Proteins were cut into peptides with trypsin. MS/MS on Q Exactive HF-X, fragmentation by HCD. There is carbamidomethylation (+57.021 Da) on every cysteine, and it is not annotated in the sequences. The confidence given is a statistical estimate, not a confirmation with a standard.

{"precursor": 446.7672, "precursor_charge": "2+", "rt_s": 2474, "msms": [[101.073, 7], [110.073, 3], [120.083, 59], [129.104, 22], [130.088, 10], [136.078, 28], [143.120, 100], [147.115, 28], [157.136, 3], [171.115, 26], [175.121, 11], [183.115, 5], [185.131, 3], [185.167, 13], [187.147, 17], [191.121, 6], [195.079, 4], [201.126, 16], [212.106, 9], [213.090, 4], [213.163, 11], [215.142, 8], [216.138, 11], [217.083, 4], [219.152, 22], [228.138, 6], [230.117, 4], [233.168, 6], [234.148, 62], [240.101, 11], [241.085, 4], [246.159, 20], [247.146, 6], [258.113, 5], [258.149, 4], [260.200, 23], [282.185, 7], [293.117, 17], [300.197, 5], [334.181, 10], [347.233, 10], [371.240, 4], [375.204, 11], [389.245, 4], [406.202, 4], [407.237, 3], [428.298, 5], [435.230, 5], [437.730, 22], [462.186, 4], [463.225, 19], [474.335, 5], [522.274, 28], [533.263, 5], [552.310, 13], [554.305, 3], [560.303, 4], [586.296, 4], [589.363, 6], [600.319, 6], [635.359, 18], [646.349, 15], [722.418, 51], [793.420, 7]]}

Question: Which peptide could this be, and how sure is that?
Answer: AVGIYEIK
Certainty: 0.99

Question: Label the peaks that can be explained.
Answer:
- 147.115: y1
- 260.200: y2
- 389.245: y3
- 552.310: y4
- 722.418: y6
- 171.115: b2
- 228.138: b3
- 129.104: y1-18
- 130.088: y1-17
- 143.120: a2
- 334.181: internal GIY
- 406.202: internal IYE
- 463.225: internal GIYE
- 136.078: immonium Y

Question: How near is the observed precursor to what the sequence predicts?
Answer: The calculated value is m/z 446.7606, and the resulting error is +14.9 ppm.

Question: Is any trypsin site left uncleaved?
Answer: None.

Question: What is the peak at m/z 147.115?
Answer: You are looking at y1 at m/z 147.115, which corresponds to the last residue (K), charge 1+.

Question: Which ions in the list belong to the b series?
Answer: b2 and b3.